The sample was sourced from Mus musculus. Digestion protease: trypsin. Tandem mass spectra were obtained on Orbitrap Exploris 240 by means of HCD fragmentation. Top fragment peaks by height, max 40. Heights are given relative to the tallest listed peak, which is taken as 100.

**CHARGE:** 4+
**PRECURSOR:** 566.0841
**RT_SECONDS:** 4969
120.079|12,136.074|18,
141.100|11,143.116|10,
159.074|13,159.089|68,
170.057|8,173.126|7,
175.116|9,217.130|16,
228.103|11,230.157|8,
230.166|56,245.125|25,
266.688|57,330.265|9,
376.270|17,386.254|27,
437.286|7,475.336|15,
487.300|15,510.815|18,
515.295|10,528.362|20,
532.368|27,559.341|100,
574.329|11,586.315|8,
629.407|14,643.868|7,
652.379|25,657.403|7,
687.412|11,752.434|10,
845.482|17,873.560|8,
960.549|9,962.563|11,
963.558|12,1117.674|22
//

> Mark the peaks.
y1 +R (175.116), y2 +K[TMT6plex] (532.368), y2^2 (266.688), y5 +LID (873.560), y5^2 (437.286), y6^2 +F (510.815), y7 +P (1117.674), y7^2 (559.341), y8^2 +W (652.379), y10^2 +SL (752.434), b2 +TG (159.074), b4 +IK[TMT6plex] (629.407), b6 +ES (845.482), y8-17^2 (643.868), int(PF-28) (217.130), int(PF) (245.125), int(K[TMT6plex]E) (487.300), int(GIK[TMT6plex]) (528.362), int(K[TMT6plex]ES) (574.329), int(PFLID) (586.315), int(GIK[TMT6plex]E) (657.403), int(IK[TMT6plex]ES) (687.412), imm(F) (120.079), imm(W) (159.089), intact tag (230.166)

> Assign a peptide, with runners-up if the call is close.
TGIK[TMT6plex]ESLWPFLIDK[TMT6plex]R
Confidence in the match: very strong